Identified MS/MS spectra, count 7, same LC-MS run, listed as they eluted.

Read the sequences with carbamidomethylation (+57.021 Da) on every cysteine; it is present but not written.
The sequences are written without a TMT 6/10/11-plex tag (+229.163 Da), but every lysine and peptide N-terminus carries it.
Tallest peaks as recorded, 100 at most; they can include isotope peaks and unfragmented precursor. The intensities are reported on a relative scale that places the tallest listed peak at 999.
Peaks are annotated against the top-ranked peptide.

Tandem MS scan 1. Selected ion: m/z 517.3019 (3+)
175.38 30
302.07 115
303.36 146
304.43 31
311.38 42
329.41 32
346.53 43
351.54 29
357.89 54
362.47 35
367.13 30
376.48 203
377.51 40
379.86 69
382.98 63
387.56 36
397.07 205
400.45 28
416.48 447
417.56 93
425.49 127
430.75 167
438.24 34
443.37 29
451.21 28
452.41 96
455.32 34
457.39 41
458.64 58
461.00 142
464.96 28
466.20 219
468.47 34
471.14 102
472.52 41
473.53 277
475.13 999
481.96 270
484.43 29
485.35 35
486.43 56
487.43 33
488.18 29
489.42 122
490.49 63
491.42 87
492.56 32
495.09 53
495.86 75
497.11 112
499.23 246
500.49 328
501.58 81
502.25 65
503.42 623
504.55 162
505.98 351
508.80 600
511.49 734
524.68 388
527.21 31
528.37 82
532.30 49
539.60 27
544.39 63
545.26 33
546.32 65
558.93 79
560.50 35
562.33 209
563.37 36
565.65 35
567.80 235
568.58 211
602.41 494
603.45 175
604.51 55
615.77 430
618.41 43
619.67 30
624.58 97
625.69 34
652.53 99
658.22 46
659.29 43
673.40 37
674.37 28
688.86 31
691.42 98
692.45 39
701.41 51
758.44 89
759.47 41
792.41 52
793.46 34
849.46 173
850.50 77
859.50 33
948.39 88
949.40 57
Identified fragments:
303.36 y2 +QR
416.48 y3 +L
503.42 y4 +S
602.41 y5 +V
302.07 y5++
758.44 y7 +GV
430.75 y8++ +T
457.39 b2 +LN
528.37 b3 +A
691.42 b4 +Y
792.41 b5 +T
849.46 b6 +G
425.49 b6++
475.13 b7++ +V
524.68 b8++ +V
567.80 b9++ +S
624.58 b10++ +L
615.77 b10-H2O++
500.49 a3
417.56 y3 iso1
504.55 y4 iso1
603.45 y5 iso1
692.45 b4 iso1
759.47 y7 iso1
793.46 b5 iso1
850.50 b6 iso1
First choice: LNAYTGVVSLQR
Match probability: 99%
Other possibilities: none found
Matched intensity: 46% | Protein: Fibulin-2 (Fbln2, P37889) | Order taken from the database: L1-N2, Q11-R12

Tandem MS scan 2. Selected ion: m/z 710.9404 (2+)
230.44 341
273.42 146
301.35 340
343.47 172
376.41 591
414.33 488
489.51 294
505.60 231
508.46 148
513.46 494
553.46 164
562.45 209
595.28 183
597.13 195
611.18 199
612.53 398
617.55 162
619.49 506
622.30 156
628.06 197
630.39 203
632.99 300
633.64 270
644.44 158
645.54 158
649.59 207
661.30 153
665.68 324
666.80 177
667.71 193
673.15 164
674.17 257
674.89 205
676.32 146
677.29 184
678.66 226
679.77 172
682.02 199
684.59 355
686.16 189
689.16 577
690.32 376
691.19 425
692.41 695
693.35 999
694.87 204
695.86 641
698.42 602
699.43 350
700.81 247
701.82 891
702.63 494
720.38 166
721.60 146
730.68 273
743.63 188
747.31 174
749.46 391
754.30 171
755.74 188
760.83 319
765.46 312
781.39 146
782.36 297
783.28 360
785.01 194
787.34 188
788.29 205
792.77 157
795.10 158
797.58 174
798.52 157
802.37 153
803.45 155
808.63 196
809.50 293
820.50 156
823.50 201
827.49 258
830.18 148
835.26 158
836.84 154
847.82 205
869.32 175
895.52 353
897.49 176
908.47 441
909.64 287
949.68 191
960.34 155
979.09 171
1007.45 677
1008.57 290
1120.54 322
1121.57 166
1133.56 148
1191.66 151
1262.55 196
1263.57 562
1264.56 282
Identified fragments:
508.46 y4
595.28 y5 +S
809.50 y7 +TL
908.47 y8 +V
1007.45 y9 +V
1120.54 y10 +I
301.35 b1 +A
414.33 b2 +I
513.46 b3 +V
612.53 b4 +V
1133.56 b9
808.63 b6-H2O
273.42 a1
701.82 parent-H2O++
909.64 y8 iso1
1008.57 y9 iso1
1121.57 y10 iso1
First choice: AIVVTLSYGLR
Match probability: 98%
Other possibilities: none found
Matched intensity: 21% | Protein: Integrin alpha-7 (Itga7, Q61738) | Order taken from the database: T5-L6, Y8-G9, L10-R11

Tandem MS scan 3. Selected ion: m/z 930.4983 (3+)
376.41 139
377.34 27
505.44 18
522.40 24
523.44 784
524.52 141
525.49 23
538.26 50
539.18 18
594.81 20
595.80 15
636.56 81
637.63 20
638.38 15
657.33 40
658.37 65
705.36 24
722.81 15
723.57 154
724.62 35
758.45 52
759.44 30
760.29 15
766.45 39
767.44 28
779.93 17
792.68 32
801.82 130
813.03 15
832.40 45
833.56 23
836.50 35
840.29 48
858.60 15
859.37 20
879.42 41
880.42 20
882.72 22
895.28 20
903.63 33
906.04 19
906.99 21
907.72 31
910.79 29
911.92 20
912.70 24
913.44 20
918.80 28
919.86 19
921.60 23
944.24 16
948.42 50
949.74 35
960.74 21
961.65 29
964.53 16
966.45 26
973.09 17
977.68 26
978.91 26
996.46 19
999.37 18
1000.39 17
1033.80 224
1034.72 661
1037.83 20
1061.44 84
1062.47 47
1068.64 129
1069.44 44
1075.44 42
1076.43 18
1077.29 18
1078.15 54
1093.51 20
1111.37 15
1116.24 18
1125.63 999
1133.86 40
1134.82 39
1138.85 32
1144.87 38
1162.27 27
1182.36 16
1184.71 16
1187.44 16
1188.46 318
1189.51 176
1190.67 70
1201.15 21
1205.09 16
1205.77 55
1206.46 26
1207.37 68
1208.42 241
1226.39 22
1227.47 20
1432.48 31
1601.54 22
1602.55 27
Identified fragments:
376.41 y1 +K
523.44 y2 +F
636.56 y3 +I
723.57 y4 +S
801.82 y11++
977.68 b14++
1068.64 b16-H2O++
377.34 y1 iso1
524.52 y2 iso1
637.63 y3 iso1
724.62 y4 iso1
First choice: QM(+15.99)DLVNEIPFTYEQLSIFK
Match probability: 99%
Other possibilities: none found
Matched intensity: 25% | Protein: Mesothelin (Msln, Q61468) | Order taken from the database: Q1-I8, P9-Q14

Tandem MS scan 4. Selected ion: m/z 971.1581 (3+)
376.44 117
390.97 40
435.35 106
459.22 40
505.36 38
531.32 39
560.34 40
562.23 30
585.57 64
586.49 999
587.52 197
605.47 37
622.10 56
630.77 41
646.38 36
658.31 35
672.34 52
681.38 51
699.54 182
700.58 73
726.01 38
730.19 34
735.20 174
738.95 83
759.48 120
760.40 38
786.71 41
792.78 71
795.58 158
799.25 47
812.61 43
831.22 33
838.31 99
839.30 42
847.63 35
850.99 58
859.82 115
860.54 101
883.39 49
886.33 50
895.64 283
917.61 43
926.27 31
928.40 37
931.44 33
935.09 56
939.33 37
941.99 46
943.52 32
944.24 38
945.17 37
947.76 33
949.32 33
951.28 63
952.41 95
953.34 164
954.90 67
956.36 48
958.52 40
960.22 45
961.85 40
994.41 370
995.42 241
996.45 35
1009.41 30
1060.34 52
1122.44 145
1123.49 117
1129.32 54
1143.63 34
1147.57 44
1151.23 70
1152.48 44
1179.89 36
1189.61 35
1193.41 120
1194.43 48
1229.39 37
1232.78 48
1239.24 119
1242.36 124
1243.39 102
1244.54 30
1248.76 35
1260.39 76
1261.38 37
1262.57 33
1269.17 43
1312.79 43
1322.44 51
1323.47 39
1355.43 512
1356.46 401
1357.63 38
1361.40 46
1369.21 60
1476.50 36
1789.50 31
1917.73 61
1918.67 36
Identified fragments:
435.35 y3 +FLR
994.41 y8
1122.44 y9 +Q
1193.41 y10 +A
1322.44 y11 +E
531.32 b3 +GML
646.38 b4 +D
759.48 b5 +I
931.44 b7 +GD
1060.34 b8 +E
1147.57 b9 +S
1260.39 b10 +L
1476.50 b12 +TD
738.95 b12++
795.58 b13++ +L
859.82 b14++ +E
895.64 b15++ +A
1917.73 b16 +Q
1189.61 b20++
1239.24 b21++ +V
1369.21 b23++ +FL
1242.36 b10-H2O
760.40 b5 iso1
995.42 y8 iso1
1123.49 y9 iso1
1194.43 y10 iso1
1243.39 b10-H2O iso1
1261.38 b10 iso1
1323.47 y11 iso1
1918.67 b16 iso1
First choice: GMLDIGDESLTDLEAQPYEAVFLR
Match probability: 99%
Other possibilities: none found
Matched intensity: 34% | Protein: Endoplasmic reticulum protein SC65 (P3h4, Q8K2B0) | Order taken from the database: G1-L3, G6-D7, T11-D12, P17-A20, F22-L23

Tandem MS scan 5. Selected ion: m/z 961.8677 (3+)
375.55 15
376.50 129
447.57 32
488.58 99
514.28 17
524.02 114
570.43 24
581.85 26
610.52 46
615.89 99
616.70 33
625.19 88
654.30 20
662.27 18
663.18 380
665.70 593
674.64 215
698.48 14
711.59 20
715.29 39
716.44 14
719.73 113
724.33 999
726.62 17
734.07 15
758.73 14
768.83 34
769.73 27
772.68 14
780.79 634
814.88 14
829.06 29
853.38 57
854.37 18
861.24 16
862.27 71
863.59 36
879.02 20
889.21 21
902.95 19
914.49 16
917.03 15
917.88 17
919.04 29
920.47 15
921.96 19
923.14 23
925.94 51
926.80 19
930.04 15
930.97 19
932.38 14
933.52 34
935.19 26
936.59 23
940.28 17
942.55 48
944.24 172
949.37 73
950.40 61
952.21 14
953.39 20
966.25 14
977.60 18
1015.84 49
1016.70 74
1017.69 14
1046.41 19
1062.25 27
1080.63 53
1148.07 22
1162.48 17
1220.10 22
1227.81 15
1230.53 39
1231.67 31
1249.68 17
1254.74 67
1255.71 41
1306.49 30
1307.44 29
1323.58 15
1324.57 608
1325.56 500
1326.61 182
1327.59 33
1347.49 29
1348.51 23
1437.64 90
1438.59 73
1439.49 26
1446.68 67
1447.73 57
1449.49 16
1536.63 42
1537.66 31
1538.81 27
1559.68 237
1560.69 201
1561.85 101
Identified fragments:
853.38 y5
1324.57 y9
663.18 y9++
1437.64 y10 +I
719.73 y10++
1536.63 y11 +V
768.83 y11++
570.43 b4
862.27 b6 +YE
488.58 b7++ +L
524.02 b8++ +A
625.19 b10++ +DS
1347.49 b11 +V
674.64 b11++
1446.68 b12 +V
724.33 b12++
1559.68 b13 +I
780.79 b13++
829.06 b14++ +P
949.37 y6-NH3
1306.49 y9-H2O
1230.53 b10-H2O
665.70 b11-H2O++
854.37 y5 iso1
1231.67 b10-H2O iso1
1307.44 y9-H2O iso1
1325.56 y9 iso1
1348.51 b11 iso1
1438.59 y10 iso1
1447.73 b12 iso1
1537.66 y11 iso1
1560.69 b13 iso1
First choice: GALVYELADSVVIPFNIQDYAK
Match probability: 99%
Other possibilities: none found
Matched intensity: 71% | Protein: N-acetylated-alpha-linked acidic dipeptidase 2 (Naalad2, Q9CZR2) | Order taken from the database: G1-V4, Y5-E6, D9-S10, F15-I17, Q18-K22

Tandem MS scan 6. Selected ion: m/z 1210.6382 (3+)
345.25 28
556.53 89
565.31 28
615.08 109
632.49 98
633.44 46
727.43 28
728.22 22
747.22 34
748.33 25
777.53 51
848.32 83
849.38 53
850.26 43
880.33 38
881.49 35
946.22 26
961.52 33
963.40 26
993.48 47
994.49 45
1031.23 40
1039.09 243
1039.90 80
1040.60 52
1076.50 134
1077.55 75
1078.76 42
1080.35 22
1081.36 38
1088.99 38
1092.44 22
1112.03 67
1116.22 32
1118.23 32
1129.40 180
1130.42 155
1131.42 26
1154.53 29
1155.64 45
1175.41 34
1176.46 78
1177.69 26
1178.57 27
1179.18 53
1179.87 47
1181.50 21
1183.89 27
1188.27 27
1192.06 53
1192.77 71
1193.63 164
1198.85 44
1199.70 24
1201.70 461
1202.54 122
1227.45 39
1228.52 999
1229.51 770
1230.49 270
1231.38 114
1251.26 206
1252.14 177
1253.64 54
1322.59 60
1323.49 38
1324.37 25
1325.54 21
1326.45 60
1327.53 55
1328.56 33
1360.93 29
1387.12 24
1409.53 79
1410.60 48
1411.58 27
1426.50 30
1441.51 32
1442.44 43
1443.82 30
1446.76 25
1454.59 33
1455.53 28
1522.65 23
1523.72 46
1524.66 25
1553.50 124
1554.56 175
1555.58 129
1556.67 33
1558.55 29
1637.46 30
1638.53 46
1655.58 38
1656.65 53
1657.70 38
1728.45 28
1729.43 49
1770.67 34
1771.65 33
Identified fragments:
345.25 y3 +GLR
632.49 y6 +SSI
747.22 y7 +D
848.32 y8 +T
961.52 y9 +I
1076.50 y10 +D
1175.41 y11 +V
1322.59 y12 +F
1409.53 y13 +S
1522.65 y14 +L
1039.09 y19++
1201.70 y22++ +PEV
1251.26 y23++ +V
727.43 b5
1129.40 b9
1228.52 b10 +V
1454.59 b12 +PE
1553.50 b13 +V
1154.53 b20++
615.08 y6-NH3 or b10++
633.44 y6 iso1
849.38 y8 iso1
1077.55 y10 iso1
1130.42 b9 iso1
1229.51 b10 iso1
1323.49 y12 iso1
1410.60 y13 iso1
1455.53 b12 iso1
First choice: ESAPISDTVVPEVPQLTDLSFVDITDSSIGLR
Match probability: 99%
Other possibilities: none found
Matched intensity: 54% | Protein: Fibronectin (Fn1, P11276) | Order taken from the database: E1-I5, S6-V9, P11-E12, P14-D18, S27-I29, G30-R32

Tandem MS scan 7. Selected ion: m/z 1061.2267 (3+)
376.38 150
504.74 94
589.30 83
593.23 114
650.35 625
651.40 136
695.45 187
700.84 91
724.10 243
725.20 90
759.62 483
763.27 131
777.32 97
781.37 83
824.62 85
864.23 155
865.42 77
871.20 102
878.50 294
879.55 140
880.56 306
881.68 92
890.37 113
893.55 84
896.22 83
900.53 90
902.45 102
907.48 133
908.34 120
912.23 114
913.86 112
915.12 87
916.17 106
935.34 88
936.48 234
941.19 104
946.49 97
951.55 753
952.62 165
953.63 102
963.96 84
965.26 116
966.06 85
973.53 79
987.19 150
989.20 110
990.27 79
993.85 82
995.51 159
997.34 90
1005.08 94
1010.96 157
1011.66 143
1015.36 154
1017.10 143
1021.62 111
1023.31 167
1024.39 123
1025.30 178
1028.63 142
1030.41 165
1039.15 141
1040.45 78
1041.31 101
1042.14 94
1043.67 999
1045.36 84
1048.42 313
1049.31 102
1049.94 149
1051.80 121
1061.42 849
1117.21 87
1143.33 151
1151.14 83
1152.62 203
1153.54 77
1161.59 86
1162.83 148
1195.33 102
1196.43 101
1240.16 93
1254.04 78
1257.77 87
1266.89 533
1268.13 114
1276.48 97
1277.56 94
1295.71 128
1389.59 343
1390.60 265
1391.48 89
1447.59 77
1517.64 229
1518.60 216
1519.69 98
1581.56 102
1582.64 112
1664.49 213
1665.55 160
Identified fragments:
593.23 y5
650.35 y6 +G
763.27 y7 +I
878.50 y8 +D
1048.42 y10 +GL
1195.33 y11 +F
1664.49 y15
781.37 b5
880.56 b6 +V
951.55 b7 +A
1161.59 b9 +PL
1389.59 b11 +DI
1517.64 b13 +GA
759.62 b13++
1152.62 b20++
1266.89 b22++ +DI
973.53 y9-H2O
1257.77 b22-H2O++
651.40 y6 iso1
879.55 y8 iso1
881.68 b6 iso1
952.62 b7 iso1
1049.31 y10 iso1
1390.60 b11 iso1
1518.60 b13 iso1
1665.55 y15 iso1
First choice: LPIIDVAPLDIGAPDQEFGLDIGPACFV
Match probability: 90%
Other possibilities: none found
Matched intensity: 38% | Protein: Collagen alpha-1(I) chain (Col1a1, P11087) | Order taken from the database: L1-D5, P8-L9, D10-I11, G12-A13, P14-E17, G19-L20, P24-V28

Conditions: The material is from Mus musculus. Conditions of this sample: strain: C2C12; material: myoblast cells; treatment: APEX-galectin-1 proximity labeling; extract: streptavidin enrichment of biotinylated proteins. The peptides result from digestion with trypsin. Instrument = Orbitrap Fusion; fragmentation = CID. MS2 resolution: low (0.5 m/z tolerance).